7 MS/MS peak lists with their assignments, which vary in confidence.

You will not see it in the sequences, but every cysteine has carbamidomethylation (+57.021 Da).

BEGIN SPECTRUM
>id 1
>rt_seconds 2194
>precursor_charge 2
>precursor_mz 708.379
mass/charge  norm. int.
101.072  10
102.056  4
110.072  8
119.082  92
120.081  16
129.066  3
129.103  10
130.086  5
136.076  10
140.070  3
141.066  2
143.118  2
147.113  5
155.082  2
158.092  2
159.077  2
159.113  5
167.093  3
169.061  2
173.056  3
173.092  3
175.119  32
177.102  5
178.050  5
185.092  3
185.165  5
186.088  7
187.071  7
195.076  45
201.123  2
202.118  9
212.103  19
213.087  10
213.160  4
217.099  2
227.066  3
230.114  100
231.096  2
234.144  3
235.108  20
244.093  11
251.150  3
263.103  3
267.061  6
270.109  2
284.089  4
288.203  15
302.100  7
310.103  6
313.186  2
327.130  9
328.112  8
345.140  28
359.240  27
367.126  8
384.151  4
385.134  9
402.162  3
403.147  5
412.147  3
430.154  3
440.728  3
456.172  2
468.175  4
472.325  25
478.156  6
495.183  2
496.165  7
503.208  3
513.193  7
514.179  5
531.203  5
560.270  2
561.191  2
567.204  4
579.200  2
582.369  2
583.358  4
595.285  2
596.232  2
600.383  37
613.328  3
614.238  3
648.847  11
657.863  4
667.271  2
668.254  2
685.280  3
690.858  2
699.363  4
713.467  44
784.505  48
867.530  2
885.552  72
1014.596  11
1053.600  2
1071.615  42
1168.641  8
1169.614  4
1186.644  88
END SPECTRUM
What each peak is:
175.119,y1 +R
288.203,y2 +I
359.240,y3 +A
472.325,y4 +L
600.383,y5 +Q
713.467,y6 +L
784.505,y7 +A
885.552,y8 +T
1014.596,y9 +E
1071.615,y10 +G
1186.644,y11 +D
230.114,b2 +TQ
345.140,b3 +D
402.162,b4 +G
531.203,b5 +E
158.092,y1-NH3
583.358,y5-NH3
1053.600,y10-H2O
1168.641,y11-H2O
1169.614,y11-NH3
648.847,y12-H2O^2
212.103,b2-H2O
213.087,b2-NH3
327.130,b3-H2O
328.112,b3-NH3
384.151,b4-H2O
385.134,b4-NH3
513.193,b5-H2O
514.179,b5-NH3
614.238,b6-H2O
685.280,b7-H2O
202.118,a2
503.208,a5
155.082,TA-H2O internal
159.077,GE-CO internal
169.061,GE-H2O internal
173.056,DG internal
173.092,TA internal
187.071,GE internal
231.096,ET internal
244.093,QD internal
284.089,DGE-H2O internal
302.100,DGE internal
313.186,ALQ internal
403.147,DGET internal
430.154,QDGE internal
101.072,immonium Q
102.056,immonium E
Proposed peptides:
- TQDGETALQLAIR	0.99
Matched intensity: 69%; Bonds covered: 11 of 12; Protein: Rabankyrin-5 (ANKFY1, Q9P2R3); Protein positions: 652-664; Measured neutral mass: 1414.743 Da

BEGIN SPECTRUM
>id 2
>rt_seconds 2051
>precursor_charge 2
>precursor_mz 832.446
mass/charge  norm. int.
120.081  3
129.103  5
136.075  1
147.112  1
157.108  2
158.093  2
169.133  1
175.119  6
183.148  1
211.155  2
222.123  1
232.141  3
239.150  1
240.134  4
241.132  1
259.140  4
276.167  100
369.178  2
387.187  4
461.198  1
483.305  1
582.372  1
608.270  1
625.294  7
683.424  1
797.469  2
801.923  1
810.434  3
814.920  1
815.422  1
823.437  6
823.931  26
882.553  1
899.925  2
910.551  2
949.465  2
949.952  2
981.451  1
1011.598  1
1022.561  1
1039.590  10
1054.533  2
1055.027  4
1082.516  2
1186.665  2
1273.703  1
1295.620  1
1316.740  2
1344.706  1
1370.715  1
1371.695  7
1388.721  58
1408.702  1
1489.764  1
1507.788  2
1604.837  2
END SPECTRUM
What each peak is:
175.119,y1 +R
276.167,y2 +T
625.294,y5 +FSD
981.451,y8 +NLE
1082.516,y9 +T
1295.620,y11 +NV
1408.702,y12 +L
1507.788,y13 +V
483.305,b4
582.372,b5 +V
683.424,b6 +T
797.469,b7 +N
910.551,b8 +L
1039.590,b9 +E
1186.665,b10 +F
1273.703,b11 +S
1388.721,b12 +D
1489.764,b13 +T
157.108,y1-H2O
158.093,y1-NH3
259.140,y2-NH3
461.198,y4-NH3
608.270,y5-NH3
239.150,b2-NH3
1022.561,b9-NH3
1370.715,b12-H2O
1371.695,b12-NH3
882.553,a8
1011.598,a9
823.437,prec-H2O^2
823.931,prec-NH3^2
120.081,immonium F
Proposed peptides:
- RVLNVTNLEFSDTR	0.99
Matched intensity: 84%; Bonds covered: 13 of 13; Protein: Lysine-specific demethylase PHF2 (PHF2, O75151); Protein positions: 188-201; Measured neutral mass: 1662.877 Da

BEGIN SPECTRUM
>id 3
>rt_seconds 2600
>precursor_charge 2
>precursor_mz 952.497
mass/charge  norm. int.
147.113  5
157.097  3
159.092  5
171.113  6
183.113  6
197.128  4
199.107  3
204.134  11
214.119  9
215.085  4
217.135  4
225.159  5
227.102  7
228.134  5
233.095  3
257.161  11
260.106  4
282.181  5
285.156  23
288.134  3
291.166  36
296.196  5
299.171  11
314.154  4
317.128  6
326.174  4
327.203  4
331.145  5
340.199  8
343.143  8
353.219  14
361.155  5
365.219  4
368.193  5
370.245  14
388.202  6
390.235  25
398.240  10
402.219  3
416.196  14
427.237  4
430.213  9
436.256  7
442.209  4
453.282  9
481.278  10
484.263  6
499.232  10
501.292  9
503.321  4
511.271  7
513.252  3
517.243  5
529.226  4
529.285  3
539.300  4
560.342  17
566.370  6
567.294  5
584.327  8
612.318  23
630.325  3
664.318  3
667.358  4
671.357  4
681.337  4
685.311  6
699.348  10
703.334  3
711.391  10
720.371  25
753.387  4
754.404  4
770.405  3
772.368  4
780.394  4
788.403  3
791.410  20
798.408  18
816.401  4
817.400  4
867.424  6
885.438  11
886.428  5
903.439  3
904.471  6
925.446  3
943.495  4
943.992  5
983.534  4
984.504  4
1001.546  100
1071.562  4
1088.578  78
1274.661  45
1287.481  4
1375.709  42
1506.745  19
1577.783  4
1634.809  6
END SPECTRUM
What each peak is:
147.113,y1 +K
204.134,y2 +G
291.166,y3 +S
390.235,y4 +V
503.321,y5 +I
560.342,y6 +G
720.371,y7 +C
791.410,y8 +A
1001.546,y10 +PL
1088.578,y11 +S
1274.661,y12 +W
1375.709,y13 +T
1506.745,y14 +M
1577.783,y15 +A
1634.809,y16 +G
171.113,b2 +IG
327.203,b4 +VG
398.240,b5 +A
529.285,b6 +M
630.325,b7 +T
816.401,b8 +W
903.439,b9 +S
983.534,y10-H2O
780.394,y15-H2O^2
511.271,b6-H2O
612.318,b7-H2O
885.438,b9-H2O
370.245,a5
943.495,prec-H2O^2
157.097,GV internal
214.119,GVG internal
215.085,MT-H2O internal
228.134,VGA internal
233.095,MT internal
260.106,GAM internal
282.181,PLA internal
285.156,GVGA internal
288.134,TW internal
331.145,CGI internal
361.155,GAMT internal
430.213,CGIV internal
442.209,PLAC internal
499.232,PLACG internal
159.092,immonium W
943.992,prec-H2O^2 M+1
Proposed peptides:
- IGVGAMTWSPLACGIVSGK	0.99
Matched intensity: 66%; Bonds covered: 16 of 18; Protein: Voltage-gated potassium channel subunit beta-2 (KCNAB2, Q13303); Protein positions: 236-254; Measured neutral mass: 1902.979 Da

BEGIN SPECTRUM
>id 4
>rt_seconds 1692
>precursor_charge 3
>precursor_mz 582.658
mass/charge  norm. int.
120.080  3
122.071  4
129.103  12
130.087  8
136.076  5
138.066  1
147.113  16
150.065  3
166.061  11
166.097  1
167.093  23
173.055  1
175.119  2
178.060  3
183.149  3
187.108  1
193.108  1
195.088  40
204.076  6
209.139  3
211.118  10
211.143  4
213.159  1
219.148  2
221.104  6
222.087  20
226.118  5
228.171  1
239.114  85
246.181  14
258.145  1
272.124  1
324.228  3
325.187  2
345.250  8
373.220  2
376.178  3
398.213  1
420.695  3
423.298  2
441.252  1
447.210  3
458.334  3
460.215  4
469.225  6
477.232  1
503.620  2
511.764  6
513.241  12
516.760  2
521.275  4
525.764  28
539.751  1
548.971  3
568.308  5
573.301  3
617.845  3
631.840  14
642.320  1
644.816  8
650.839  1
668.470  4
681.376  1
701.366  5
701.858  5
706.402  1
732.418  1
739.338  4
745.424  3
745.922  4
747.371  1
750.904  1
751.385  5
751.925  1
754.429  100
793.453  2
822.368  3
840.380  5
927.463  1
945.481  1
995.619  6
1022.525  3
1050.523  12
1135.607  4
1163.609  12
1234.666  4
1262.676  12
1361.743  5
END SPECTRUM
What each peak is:
147.113,y1 +K
246.181,y2 +V
345.250,y3 +V
458.334,y4 +I
668.470,y6 +PI
995.619,y9 +PET
754.429,y14^2
548.971,y15^3 +H
239.114,b2 +TH
376.178,b7^2
539.751,b10^2 +PET
644.816,b12^2 +PI
701.366,b13^2 +I
129.103,y1-H2O
130.087,y1-NH3
228.171,y2-H2O
745.424,y14-H2O^2
745.922,y14-NH3^2
221.104,b2-H2O
211.118,a2
183.149,PI-CO internal
211.143,PI internal
213.159,IV internal
324.228,PII internal
398.213,PSGR internal
423.298,PIIV internal
513.241,PSGRD internal
Proposed peptides:
- THPSGRDPETPIIVVK	0.90
Matched intensity: 51%; Bonds covered: 8 of 15; Protein: Villin-1 (VIL1, P09327); Protein positions: 684-699; Measured neutral mass: 1744.952 Da

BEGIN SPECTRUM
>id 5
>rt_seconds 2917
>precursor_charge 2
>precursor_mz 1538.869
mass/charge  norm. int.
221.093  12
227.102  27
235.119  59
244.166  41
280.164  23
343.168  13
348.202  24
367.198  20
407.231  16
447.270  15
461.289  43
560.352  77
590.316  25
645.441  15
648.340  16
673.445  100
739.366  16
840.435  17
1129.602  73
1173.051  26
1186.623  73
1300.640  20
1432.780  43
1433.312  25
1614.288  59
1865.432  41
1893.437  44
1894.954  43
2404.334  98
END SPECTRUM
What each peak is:
1432.780,y25^2
447.270,b4
560.352,b5 +L
673.445,b6 +I
645.441,a6
348.202,LPH internal
Proposed peptides:
- VLPHLIPLSIENNLNLNQFNSFISVIK	0.60
- none of these	0.40
Measured neutral mass: 3075.723 Da

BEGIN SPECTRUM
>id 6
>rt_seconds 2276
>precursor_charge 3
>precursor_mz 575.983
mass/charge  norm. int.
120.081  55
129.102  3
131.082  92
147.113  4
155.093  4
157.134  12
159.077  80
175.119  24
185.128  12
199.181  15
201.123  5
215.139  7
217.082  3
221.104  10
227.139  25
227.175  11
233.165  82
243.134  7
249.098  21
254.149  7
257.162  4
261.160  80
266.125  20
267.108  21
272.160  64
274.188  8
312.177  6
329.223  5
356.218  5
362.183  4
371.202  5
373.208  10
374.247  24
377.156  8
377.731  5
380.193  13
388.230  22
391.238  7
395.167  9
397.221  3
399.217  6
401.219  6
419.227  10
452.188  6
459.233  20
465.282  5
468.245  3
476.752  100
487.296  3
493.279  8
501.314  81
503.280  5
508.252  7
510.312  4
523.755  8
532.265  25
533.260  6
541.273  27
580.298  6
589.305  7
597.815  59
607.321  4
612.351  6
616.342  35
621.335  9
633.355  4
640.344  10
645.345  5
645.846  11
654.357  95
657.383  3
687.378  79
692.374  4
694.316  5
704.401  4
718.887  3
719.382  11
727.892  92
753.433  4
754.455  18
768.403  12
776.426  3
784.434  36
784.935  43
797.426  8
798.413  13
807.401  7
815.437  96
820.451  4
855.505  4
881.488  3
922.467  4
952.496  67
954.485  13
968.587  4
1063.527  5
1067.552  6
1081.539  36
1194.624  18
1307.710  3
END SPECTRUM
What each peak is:
175.119,y1 +R
274.188,y2 +V
388.230,y3 +N
501.314,y4 +I
616.342,y5 +D
687.378,y6 +A
815.437,y7 +Q
952.496,y8 +H
476.752,y8^2
1081.539,y9 +E
541.273,y9^2
1194.624,y10 +L
597.815,y10^2
1307.710,y11 +L
654.357,y11^2
727.892,y12^2 +F
784.434,y13^2 +L
159.077,b2 +SA
272.160,b3 +L
419.227,b4 +F
257.162,y2-NH3
371.202,y3-NH3
797.426,y7-H2O
798.413,y7-NH3
399.217,y7-H2O^2
1063.527,y9-H2O
532.265,y9-H2O^2
589.305,y10-NH3^2
645.846,y11-NH3^2
718.887,y12-H2O^2
719.382,y12-NH3^2
254.149,b3-H2O
401.219,b4-H2O
131.082,a2
157.134,AL-CO internal
185.128,AL internal
199.181,LL-CO internal
215.139,LE-CO internal
227.175,LL internal
233.165,LF-CO internal
243.134,LE internal
249.098,EH-H2O internal
261.160,LF internal
266.125,HQ internal
267.108,EH internal
356.218,LLE internal
362.183,LEH-H2O internal
374.247,LFL internal
377.156,EHQ-H2O internal
380.193,LEH internal
395.167,EHQ internal
452.188,HQAD internal
493.279,LLEH internal
508.252,LEHQ internal
120.081,immonium F
784.935,y13^2 M+1
Proposed peptides:
- SALFLLEHQADINVR	0.99
Matched intensity: 86%; Bonds covered: 13 of 14; Protein: Rabankyrin-5 (ANKFY1, Q9P2R3); Protein positions: 637-651; Measured neutral mass: 1724.927 Da

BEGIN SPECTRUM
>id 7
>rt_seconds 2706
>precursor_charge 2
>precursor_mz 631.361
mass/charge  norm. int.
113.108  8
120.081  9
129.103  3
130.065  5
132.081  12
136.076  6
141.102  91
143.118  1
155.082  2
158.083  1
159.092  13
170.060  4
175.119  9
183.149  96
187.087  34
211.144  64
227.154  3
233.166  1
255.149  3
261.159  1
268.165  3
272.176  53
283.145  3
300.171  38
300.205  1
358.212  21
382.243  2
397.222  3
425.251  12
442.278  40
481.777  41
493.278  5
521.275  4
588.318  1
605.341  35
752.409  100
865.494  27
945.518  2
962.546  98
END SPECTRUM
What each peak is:
175.119,y1 +R
442.278,y4 +PGI
605.341,y5 +Y
752.409,y6 +F
865.494,y7 +L
962.546,y8 +P
481.777,y8^2
300.171,b2 +LW
397.222,b3 +P
425.251,y4-NH3
588.318,y5-NH3
945.518,y8-NH3
272.176,a2
155.082,PG internal
183.149,PL-CO internal
211.144,PL internal
233.166,LF-CO internal
261.159,LF internal
268.165,PGI internal
358.212,PLF internal
521.275,PLFY internal
120.081,immonium F
136.076,immonium Y
159.092,immonium W
Proposed peptides:
- LWPLFYPGIR	0.98
Matched intensity: 79%; Bonds covered: 6 of 9; Protein: E3 ubiquitin-protein ligase TRIM39 (TRIM39, Q9HCM9); Protein positions: 491-500; Measured neutral mass: 1260.707 Da

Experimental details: This one is from Homo sapiens. HepG2 cells transfected with Flag/SBP-PHF2; anti-Flag or streptavidin affinity pull-down; SDS-PAGE, in-gel reduction, alkylation and trypsin digestion; nanoLC (Easy nLC-1000) Q Exactive, data-dependent top-20 MS/MS, 70 min gradient. The sample: strain: HepG2; material: cells; genotype: overexpression of Flag/SBP-tagged PHF2; extract: anti-Flag affinity pull-down; treatment: bait: Flag/SBP-PHF2. Enzymatic digestion was performed using trypsin. Spectra were acquired by HCD fragmentation; the instrument was Q Exactive.